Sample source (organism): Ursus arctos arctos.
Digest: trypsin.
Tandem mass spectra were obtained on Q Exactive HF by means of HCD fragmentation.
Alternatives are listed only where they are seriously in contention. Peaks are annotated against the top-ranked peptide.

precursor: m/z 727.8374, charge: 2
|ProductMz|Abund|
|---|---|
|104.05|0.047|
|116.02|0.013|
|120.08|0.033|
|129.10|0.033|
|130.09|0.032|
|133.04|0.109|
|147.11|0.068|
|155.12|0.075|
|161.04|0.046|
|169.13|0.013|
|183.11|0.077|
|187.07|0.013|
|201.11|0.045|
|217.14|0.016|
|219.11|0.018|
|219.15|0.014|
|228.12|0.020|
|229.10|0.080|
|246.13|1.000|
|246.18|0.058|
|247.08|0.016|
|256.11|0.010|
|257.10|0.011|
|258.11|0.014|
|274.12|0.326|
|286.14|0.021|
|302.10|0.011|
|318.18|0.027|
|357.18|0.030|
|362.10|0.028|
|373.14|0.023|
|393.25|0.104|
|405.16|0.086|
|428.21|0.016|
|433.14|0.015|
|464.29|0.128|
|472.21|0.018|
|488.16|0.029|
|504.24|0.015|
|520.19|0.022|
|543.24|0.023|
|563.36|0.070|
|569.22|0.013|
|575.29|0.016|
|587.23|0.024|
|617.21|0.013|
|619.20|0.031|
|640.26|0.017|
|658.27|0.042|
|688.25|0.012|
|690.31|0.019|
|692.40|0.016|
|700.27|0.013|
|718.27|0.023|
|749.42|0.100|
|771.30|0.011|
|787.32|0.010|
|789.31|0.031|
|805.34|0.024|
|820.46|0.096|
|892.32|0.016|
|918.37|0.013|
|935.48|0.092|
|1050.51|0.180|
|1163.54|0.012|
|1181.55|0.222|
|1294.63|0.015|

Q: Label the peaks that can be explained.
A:
  147.11 y1+ +K
  246.18 y2+ +V
  393.25 y3+ +F
  464.29 y4+ +A
  563.36 y5+ +V
  692.40 y6+ +E
  749.42 y7+ +G
  820.46 y8+ +A
  935.48 y9+ +D
  1050.51 y10+ +D
  1181.55 y11+ +M
  1294.63 y12+ +L
  274.12 b2+ +C(+57.02)L
  405.16 b3+ +M
  520.19 b4+ +D
  892.32 b8+
  129.10 y1-H2O+
  130.09 y1-NH3+
  1163.54 y11-H2O+
  256.11 b2-H2O+
  617.21 b5-H2O+
  133.04 a1+
  246.13 a2+
  187.07 internal DA
  219.11 internal AF
  247.08 internal MD
  258.11 internal AGE
  286.14 internal GEV
  302.10 internal DDA
  318.18 internal VAF
  357.18 internal AGEV
  362.10 internal MDD
  373.14 internal DAGE
  433.14 internal MDDA
  104.05 Imm-M
  120.08 Imm-F

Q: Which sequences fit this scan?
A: C(+57.02)LMDDAGEVAFVK [99%]

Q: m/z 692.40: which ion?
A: Assignment for m/z 692.40: y6+, i.e. the last 6 residues (EVAFVK), charge 1+.

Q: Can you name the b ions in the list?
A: b2, b3, b4 and b8.